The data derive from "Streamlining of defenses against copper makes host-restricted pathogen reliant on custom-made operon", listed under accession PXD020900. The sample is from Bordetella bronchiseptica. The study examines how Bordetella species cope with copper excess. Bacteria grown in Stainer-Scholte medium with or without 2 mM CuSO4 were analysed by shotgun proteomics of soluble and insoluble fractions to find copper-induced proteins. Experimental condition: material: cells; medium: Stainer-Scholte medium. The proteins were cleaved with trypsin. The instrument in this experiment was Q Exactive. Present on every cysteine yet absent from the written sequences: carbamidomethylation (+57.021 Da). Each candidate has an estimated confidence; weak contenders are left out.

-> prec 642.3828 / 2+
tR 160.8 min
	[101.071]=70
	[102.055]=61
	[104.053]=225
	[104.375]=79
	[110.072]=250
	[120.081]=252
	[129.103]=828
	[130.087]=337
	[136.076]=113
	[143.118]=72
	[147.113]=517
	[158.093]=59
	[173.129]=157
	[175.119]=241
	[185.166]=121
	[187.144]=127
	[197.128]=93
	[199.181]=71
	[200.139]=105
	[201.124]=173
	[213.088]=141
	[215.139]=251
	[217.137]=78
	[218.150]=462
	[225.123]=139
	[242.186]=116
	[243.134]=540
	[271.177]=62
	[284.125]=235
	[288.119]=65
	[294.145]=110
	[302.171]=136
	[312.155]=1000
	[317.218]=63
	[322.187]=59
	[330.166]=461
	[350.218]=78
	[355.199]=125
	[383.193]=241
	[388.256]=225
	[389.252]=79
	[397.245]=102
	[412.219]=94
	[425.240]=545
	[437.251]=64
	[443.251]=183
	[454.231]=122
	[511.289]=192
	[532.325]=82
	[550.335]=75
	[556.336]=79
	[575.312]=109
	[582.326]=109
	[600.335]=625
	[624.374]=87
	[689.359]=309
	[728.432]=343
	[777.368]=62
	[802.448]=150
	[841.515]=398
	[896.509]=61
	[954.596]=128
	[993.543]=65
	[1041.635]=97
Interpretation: [Formyl]-TLSIIKPDAVAK (high, 90%)
Theoretical neutral mass: 1282.7497 Da
Precursor mass error: +1.1 ppm
Cleavages seen: 9 of 11
Organism: Bordetella bronchiseptica
Order taken from the database: T1-L2, P7-D8
Peak assignments: 147.113 y1, 218.150 y2, 317.218 y3, 388.256 y4, 600.335 y6, 728.432 y7, 841.515 y8, 954.596 y9, 1041.635 y10, 243.134 b2, 330.166 b3, 443.251 b4, 556.336 b5, 896.509 b8, 129.103 y1-H2O, 130.087 y1-NH3, 200.139 y2-H2O, 201.124 y2-NH3, 582.326 y6-H2O, 225.123 b2-H2O, 312.155 b3-H2O, 425.240 b4-H2O, 102.055 a1, 215.139 a2, 302.171 a3, 213.088 int(PD), 242.186 int(IK), 284.125 int(PDA), 383.193 int(PDAV), 412.219 int(KPDA), 454.231 int(PDAVA)